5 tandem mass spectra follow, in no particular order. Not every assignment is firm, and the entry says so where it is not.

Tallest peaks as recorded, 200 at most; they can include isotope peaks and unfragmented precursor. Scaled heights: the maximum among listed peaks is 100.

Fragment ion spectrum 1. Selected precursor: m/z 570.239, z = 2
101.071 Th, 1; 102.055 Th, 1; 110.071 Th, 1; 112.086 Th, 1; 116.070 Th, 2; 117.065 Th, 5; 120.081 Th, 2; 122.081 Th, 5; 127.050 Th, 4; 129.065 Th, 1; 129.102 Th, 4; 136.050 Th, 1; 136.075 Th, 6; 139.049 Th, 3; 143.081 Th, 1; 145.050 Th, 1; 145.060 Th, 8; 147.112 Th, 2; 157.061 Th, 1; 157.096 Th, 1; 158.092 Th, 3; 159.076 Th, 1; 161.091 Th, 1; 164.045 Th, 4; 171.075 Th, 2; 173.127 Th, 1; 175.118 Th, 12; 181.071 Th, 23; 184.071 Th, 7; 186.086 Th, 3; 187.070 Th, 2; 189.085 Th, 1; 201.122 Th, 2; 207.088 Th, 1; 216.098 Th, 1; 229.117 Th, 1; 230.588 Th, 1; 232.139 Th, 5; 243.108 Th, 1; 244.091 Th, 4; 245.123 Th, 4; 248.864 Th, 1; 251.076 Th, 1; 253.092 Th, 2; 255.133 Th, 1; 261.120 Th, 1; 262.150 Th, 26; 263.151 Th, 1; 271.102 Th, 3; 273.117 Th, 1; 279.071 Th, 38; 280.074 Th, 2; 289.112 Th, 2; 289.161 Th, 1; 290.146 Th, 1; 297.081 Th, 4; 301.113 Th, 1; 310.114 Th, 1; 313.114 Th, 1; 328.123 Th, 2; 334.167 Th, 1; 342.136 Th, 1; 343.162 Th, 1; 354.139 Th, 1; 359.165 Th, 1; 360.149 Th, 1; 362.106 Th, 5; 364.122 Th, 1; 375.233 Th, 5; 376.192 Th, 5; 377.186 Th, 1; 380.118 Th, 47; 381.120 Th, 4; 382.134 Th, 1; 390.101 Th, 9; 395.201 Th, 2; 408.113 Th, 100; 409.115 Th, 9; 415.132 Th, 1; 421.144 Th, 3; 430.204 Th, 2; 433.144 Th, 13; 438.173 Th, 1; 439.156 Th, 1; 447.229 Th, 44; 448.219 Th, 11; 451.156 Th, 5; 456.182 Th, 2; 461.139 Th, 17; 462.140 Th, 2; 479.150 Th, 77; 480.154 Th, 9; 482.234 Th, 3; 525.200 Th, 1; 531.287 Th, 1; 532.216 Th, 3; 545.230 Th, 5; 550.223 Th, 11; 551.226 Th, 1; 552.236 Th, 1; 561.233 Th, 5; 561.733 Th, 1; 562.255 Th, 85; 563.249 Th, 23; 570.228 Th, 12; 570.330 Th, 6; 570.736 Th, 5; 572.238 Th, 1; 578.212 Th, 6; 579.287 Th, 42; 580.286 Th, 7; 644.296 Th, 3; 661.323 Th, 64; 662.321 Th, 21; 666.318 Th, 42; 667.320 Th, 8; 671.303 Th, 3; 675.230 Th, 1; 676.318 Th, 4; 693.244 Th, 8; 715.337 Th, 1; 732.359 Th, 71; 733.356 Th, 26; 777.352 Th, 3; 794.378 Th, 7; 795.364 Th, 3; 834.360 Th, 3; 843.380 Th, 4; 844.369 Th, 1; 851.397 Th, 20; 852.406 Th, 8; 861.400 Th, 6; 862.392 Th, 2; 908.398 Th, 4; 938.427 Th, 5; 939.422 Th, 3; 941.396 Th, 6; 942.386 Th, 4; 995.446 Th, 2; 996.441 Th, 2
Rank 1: no reliable match

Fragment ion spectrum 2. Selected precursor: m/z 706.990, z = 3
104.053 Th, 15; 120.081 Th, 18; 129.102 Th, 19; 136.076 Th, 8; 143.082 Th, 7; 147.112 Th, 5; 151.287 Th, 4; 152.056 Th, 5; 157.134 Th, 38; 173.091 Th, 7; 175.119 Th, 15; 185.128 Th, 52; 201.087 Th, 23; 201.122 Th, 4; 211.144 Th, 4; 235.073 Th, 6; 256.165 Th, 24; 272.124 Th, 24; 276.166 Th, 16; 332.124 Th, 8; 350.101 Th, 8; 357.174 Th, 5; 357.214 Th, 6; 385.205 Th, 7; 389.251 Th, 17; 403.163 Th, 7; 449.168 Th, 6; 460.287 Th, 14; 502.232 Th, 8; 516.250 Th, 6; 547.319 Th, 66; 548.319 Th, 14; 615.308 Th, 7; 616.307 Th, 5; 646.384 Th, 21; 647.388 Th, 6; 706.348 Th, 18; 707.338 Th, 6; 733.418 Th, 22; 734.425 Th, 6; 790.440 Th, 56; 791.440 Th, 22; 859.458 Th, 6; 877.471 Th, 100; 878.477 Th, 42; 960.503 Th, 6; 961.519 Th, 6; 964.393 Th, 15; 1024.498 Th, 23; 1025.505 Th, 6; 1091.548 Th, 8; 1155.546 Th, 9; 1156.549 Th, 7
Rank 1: IAAEMVDSM(+15.99)MM(+15.99)SGSVSAITR
Confidence in the match: 0.90
Calculated mass: 2117.9465 Da | Intensity explained: 85% | Organism: Vibrio cholerae
Identified fragments:
immonium M: 104.05
int AA: 143.08
a2: 157.13
int AE-CO: 173.09
y1: 175.12
b2: 185.13
int AE: 201.09
int SM(+15.99): 235.07
b3: 256.17
int AAE: 272.12
y2: 276.17
int AEM: 332.12
int DSM(+15.99): 350.10
a4: 357.21
b4: 385.21
y3: 389.25
int AAEM: 403.16
int VDSM(+15.99): 449.17
y4: 460.29
b5: 516.25
y5: 547.32
y5 M+1: 548.32
b6: 615.31
b6 M+1: 616.31
y6: 646.38
y6 M+1: 647.39
y7: 733.42
y7 M+1: 734.43
y8: 790.44
y8 M+1: 791.44
y9-H2O: 859.46
y9: 877.47
y9 M+1: 878.48
y10-CH4SO: 960.50
y10: 1024.50
y10 M+1: 1025.51
y11-CH4SO: 1091.55
y11: 1155.55
y11 M+1: 1156.55

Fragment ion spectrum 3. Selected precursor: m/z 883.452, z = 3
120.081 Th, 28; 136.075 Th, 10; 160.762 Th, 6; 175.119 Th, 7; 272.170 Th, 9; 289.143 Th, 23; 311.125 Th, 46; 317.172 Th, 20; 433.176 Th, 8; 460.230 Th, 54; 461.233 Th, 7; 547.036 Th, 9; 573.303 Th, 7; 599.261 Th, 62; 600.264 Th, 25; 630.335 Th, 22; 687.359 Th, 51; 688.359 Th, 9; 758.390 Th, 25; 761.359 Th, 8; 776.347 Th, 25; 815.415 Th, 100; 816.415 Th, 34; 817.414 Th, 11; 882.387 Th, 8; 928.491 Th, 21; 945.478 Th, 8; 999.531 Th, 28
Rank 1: AM(+15.99)DVETISTGSLSLDIALGAGGLPMGR
Confidence in the match: 0.90
Calculated mass: 2647.3197 Da | Intensity explained: 73% | Organism: Vibrio cholerae
Identified fragments:
y1: 175.12
b4: 433.18
y4: 460.23
y4 M+1: 461.23
b6-CH4SO: 599.26
b6-CH4SO M+1: 600.26
y6: 630.34
y7: 687.36
y7 M+1: 688.36
y8: 758.39
b7: 776.35
y9: 815.42
y9 M+1: 816.42
y9 M+2: 817.41
y10: 928.49
y11: 999.53

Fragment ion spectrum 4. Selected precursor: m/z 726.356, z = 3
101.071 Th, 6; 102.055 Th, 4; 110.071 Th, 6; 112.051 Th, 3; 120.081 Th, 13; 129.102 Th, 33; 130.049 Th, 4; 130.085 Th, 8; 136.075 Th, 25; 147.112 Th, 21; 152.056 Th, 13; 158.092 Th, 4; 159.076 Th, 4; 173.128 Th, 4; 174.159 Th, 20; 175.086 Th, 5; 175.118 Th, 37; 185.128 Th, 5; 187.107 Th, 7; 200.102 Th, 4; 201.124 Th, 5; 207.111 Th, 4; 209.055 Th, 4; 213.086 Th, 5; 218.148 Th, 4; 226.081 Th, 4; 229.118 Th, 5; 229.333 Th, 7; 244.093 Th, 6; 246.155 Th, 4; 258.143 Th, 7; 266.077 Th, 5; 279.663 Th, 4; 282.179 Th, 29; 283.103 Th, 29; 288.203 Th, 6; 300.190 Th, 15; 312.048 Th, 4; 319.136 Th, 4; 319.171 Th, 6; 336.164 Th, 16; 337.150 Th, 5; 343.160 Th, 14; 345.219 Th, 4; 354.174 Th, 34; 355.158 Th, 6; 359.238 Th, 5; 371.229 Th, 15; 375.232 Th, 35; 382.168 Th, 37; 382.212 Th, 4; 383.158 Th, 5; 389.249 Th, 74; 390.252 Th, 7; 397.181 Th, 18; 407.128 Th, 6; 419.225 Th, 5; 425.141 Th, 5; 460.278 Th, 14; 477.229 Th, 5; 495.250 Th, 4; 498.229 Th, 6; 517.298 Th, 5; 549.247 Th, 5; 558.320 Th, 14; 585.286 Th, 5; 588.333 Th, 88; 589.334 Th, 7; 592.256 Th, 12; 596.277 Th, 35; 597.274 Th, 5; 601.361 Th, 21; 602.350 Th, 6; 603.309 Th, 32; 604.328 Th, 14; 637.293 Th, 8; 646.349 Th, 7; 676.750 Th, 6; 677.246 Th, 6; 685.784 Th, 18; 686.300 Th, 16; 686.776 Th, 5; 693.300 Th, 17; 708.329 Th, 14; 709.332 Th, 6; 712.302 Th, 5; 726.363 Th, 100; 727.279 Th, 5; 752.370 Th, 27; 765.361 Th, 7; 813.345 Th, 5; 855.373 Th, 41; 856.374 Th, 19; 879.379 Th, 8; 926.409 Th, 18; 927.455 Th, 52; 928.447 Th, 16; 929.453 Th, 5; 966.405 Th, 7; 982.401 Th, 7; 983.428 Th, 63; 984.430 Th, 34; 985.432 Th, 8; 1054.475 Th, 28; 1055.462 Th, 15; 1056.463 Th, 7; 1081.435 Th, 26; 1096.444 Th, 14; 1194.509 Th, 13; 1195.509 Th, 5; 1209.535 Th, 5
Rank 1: no confident match

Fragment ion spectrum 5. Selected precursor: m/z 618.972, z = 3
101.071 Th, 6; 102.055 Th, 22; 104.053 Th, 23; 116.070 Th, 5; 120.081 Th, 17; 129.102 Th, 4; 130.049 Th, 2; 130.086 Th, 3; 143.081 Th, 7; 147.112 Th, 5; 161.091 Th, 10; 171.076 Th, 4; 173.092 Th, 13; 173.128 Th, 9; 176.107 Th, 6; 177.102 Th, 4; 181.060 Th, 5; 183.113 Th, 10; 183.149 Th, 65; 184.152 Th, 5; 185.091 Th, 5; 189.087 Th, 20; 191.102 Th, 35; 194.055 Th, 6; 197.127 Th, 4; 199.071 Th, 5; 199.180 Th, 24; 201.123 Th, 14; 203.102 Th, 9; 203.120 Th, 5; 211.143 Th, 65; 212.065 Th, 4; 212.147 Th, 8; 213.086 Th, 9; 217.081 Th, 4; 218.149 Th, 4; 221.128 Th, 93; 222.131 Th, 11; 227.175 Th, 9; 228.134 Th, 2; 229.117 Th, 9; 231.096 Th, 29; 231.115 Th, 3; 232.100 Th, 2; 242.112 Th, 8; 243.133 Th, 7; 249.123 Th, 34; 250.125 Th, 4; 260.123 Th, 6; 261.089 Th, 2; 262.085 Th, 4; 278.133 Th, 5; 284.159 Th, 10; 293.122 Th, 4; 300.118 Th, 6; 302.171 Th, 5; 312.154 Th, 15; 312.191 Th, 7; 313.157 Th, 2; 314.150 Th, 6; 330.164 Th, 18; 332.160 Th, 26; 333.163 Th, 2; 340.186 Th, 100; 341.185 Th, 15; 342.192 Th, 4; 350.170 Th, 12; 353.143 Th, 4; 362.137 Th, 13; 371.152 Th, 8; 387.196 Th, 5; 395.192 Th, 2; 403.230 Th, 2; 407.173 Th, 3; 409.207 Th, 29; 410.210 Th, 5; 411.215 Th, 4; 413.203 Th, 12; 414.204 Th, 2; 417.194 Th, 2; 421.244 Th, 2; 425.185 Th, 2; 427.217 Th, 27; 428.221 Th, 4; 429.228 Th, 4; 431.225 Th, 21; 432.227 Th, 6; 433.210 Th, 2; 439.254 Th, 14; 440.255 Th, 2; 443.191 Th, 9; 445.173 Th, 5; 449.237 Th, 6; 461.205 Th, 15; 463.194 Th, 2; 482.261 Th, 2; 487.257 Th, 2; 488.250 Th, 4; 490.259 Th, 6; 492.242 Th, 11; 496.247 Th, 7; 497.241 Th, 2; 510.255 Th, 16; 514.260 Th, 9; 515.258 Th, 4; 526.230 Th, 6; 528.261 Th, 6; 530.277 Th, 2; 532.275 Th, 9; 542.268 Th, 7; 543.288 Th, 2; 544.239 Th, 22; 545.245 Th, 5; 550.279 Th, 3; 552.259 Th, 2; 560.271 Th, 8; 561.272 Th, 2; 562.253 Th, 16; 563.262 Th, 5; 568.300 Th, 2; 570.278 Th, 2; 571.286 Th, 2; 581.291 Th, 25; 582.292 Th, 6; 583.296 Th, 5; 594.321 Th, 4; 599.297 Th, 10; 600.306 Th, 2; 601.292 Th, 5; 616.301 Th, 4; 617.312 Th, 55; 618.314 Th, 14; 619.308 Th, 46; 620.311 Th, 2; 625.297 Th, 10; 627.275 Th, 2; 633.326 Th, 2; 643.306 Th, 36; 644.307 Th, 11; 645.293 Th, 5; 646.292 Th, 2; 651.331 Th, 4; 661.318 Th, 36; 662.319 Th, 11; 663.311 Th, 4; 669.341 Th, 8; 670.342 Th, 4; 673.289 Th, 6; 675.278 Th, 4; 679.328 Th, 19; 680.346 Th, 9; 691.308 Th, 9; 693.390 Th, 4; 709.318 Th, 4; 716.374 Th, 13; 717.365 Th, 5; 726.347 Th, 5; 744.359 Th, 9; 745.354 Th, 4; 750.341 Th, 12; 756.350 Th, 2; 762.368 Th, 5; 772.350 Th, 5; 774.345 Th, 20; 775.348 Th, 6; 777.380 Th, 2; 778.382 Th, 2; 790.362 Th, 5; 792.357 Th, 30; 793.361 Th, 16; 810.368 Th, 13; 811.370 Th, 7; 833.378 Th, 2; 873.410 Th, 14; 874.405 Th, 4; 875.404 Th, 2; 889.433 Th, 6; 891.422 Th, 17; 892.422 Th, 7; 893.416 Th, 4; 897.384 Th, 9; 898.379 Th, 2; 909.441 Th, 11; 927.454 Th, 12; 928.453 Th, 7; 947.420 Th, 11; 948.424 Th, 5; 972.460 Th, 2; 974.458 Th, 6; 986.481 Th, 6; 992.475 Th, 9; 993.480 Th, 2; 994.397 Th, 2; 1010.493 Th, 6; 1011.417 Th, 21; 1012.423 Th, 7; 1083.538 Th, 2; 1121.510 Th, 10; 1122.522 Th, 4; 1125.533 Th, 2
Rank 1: none found

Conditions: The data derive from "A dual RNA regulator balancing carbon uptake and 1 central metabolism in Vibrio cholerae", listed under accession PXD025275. Biological source: Vibrio cholerae O1 biovar El Tor str. N16961. Co-immunoprecipitation proteomics to identify proteins binding the small protein VcdP in Vibrio cholerae. Wild-type cells carrying an empty vector control or a SPA-tagged VcdP over-expression plasmid were pulled down with anti-FLAG antibody, in three replicates each. Recorded for this sample: material: cell lysate immunoprecipitate; genotype: wild type with SPA-tagged vcdP over-expression plasmid; treatment: anti-FLAG pull-down; medium: LB; time: mid-log phase. Protease used: trypsin. For these measurements the instrument was Q Exactive Plus and fragmentation was done by HCD.